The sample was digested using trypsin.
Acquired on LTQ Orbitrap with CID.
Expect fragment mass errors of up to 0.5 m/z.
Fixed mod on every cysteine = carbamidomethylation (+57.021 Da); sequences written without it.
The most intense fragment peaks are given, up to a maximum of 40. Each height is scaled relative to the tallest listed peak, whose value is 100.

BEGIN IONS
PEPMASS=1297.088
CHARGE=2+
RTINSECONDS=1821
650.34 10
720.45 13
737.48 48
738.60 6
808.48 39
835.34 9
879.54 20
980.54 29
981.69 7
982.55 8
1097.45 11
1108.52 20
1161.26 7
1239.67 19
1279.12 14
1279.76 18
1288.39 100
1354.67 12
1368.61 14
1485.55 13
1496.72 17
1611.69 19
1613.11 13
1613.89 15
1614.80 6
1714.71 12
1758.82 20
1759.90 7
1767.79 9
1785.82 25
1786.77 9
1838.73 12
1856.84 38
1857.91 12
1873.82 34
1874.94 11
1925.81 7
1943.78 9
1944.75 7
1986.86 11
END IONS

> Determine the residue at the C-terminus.
It is lysine (K).

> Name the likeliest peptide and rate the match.
LCYVALDFDQEMQTAASSSSLEK 99%

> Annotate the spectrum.
- 650.34: y6
- 720.45: b6
- 737.48: y7
- 738.60: y7+i
- 808.48: y8
- 835.34: b7
- 879.54: y9
- 980.54: y10
- 981.69: y10+i
- 982.55: b8
- 1097.45: b9
- 1108.52: y11
- 1239.67: y12
- 1288.39: precursor-H2O^2
- 1354.67: b11
- 1368.61: y13
- 1485.55: b12
- 1496.72: y14
- 1611.69: y15
- 1714.71: b14
- 1758.82: y16
- 1759.90: y16+i
- 1767.79: b15-H2O
- 1785.82: b15
- 1786.77: b15+i
- 1856.84: b16
- 1857.91: b16+i
- 1873.82: y17
- 1874.94: y17+i
- 1925.81: b17-H2O
- 1943.78: b17
- 1944.75: b17+i
- 1986.86: y18

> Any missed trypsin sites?
Zero.

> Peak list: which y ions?
y6, y7, y8, y9, y10, y11, y12, y13, y14, y15, y16, y17 and y18.

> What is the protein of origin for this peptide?
Beta actin (A4D0I0), residues 216 to 238 (other genes whose proteins hold it: 1).

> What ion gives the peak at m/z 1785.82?
The peak at m/z 1785.82 is b15: the first 15 residues (LCYVALDFDQEMQTA), charge 1+.